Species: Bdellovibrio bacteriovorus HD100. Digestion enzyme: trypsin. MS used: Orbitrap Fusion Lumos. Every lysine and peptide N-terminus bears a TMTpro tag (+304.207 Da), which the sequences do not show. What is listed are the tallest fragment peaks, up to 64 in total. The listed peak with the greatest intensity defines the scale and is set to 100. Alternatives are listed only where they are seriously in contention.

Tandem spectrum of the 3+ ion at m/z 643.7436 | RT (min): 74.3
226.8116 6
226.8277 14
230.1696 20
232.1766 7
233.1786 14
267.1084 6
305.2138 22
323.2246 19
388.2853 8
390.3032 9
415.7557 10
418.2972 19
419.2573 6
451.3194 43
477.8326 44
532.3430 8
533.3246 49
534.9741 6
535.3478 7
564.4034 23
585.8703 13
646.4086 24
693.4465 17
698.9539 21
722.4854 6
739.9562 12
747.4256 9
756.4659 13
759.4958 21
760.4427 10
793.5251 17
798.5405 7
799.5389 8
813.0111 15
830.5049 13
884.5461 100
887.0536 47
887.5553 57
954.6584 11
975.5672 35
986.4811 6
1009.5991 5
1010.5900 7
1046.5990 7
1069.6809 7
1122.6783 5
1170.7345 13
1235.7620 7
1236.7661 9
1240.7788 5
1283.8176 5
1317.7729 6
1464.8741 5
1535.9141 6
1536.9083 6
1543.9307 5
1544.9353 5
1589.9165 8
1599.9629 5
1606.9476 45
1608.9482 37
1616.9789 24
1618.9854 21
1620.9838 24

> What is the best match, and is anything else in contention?
LDLLTDAKK
How sure: 99%

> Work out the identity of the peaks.
m/z 533.3246: b2
m/z 477.8326: y3 2+
m/z 451.3194: y1
m/z 975.5672: b6
m/z 646.4086: b3
m/z 305.2138: cleaved tag
m/z 698.9539: y7 2+
m/z 759.4958: b4
m/z 418.2972: b1
m/z 1170.7345: y5
m/z 585.8703: y5 2+
m/z 756.4659: y8 2+
m/z 739.9562: b8 2+
m/z 954.6584: y3
m/z 390.3032: a1
m/z 1069.6809: y4
m/z 1046.5990: b7
m/z 535.3478: y4 2+
m/z 1283.8176: y6

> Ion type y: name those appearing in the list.
y1, y3, y4, y5, y6, y7 and y8.